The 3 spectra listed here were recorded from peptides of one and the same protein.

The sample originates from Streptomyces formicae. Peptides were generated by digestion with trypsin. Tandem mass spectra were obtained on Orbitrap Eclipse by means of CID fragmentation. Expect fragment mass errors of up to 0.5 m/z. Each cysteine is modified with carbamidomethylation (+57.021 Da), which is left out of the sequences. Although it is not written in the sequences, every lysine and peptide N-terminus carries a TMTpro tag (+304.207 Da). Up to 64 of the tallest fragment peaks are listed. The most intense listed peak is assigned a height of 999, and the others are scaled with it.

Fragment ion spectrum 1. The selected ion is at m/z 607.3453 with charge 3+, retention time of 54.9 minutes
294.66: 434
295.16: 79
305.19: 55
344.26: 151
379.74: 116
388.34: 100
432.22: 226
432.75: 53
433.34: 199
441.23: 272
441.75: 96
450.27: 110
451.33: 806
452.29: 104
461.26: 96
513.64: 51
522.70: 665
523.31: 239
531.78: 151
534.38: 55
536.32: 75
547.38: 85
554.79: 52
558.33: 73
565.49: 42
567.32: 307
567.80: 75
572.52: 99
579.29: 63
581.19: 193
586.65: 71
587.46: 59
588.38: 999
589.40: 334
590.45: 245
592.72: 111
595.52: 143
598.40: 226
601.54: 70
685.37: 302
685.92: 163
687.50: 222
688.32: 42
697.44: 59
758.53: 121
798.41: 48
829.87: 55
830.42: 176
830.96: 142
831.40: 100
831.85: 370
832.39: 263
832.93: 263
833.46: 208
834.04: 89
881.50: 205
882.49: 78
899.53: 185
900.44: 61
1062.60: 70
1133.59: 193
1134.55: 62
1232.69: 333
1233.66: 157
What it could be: {"TGAYTTYAVHK": 0.99}
Identified fragments:
* 588.38 = y2
* 451.33 = y1
* 522.70 = b7-H2O++
* 294.66 = y2++
* 589.40 = y2 isotope
* 1232.69 = b9
* 567.32 = b8++
* 685.37 = b10++
* 441.23 = b6-H2O++
* 687.50 = y3
* 881.50 = b6-H2O
* 1133.59 = b8
* 899.53 = b6
* 1233.66 = b9 isotope
* 344.26 = y3++
* 531.78 = b7++
* 758.53 = y4
* 379.74 = y4++
* 450.27 = b6++
* 452.29 = y1 isotope
* 461.26 = y5++
* 882.49 = b6-H2O isotope
* 558.33 = b8-H2O++
* 1062.60 = b7
* 601.54 = precursor-H2O+++
* 1134.55 = b8 isotope
* 900.44 = b6 isotope
* 697.44 = b4
* 534.38 = b3
* 798.41 = b5
* 688.32 = y3 isotope

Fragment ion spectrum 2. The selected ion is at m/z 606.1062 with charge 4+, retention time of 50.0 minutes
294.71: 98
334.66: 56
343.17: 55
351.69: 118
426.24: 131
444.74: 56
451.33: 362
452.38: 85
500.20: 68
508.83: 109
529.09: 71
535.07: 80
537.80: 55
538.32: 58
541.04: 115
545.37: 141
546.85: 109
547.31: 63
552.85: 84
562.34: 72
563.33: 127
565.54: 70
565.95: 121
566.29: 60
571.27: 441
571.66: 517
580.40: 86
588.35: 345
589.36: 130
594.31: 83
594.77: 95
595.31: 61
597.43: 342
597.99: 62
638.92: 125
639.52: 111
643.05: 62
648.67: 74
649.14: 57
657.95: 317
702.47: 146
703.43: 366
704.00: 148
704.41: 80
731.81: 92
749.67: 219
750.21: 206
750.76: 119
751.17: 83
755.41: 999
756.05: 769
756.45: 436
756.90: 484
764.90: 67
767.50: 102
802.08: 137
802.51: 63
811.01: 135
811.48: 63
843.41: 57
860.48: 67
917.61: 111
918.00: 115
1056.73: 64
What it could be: {"KGGPGSIAEQSVNHK": 0.99}
Identified fragments:
* 703.43 = b9++
* 451.33 = y1
* 588.35 = y2
* 657.95 = b14+++
* 702.47 = y3
* 802.08 = b11-H2O++
* 811.01 = b11++
* 426.24 = b3++
* 589.36 = y2 isotope
* 638.92 = b8++
* 351.69 = y3++
* 918.00 = b13++
* 508.83 = y6++
* 546.85 = b6++
* 767.50 = b10++
* 294.71 = y2++
* 452.38 = y1 isotope
* 860.48 = b12++
* 444.74 = y5++

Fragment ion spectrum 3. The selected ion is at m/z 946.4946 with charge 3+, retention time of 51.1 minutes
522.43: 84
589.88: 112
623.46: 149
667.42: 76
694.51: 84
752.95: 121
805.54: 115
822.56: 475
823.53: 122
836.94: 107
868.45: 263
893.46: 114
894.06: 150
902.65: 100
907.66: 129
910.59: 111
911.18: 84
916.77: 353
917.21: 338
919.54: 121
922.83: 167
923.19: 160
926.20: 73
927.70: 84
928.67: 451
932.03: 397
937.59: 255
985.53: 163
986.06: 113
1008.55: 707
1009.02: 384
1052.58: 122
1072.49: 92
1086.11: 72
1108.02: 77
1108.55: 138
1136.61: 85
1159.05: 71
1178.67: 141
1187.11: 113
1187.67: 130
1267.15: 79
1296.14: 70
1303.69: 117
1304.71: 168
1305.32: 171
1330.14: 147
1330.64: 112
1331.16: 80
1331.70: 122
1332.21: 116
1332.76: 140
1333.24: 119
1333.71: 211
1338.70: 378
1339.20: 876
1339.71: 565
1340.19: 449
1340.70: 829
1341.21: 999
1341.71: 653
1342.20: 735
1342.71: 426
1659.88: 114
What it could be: {"CTTSNPGRPAGTPALDDQATKA": 0.99}
Identified fragments:
* 1008.55 = b17++
* 822.56 = y5
* 917.21 = b21+++
* 868.45 = b5
* 937.59 = y6
* 1333.71 = y10
* 985.53 = y17++
* 623.46 = y3
* 1178.67 = b8
* 1052.58 = y7
* 823.53 = y5 isotope
* 919.54 = y6-H2O
* 752.95 = b12++
* 805.54 = y5-NH3
* 1659.88 = y14
* 893.46 = b15++
* 1187.11 = y21++
* 589.88 = b8++
* 836.94 = b14++
* 1072.49 = b18++
* 1136.61 = y20++
* 694.51 = y4
* 522.43 = y2
* 1108.02 = b19++
* 667.42 = b3
* 1086.11 = y19++
* 1159.05 = b20++

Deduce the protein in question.
Alkaline phosphatase (KY5_4199c, A0A291QCJ4).

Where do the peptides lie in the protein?
TGAYTTYAVHK (89-99), KGGPGSIAEQSVNHK (192-206), CTTSNPGRPAGTPALDDQATKA (290-311).

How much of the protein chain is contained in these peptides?
10% of the protein: 48 of 461 residues.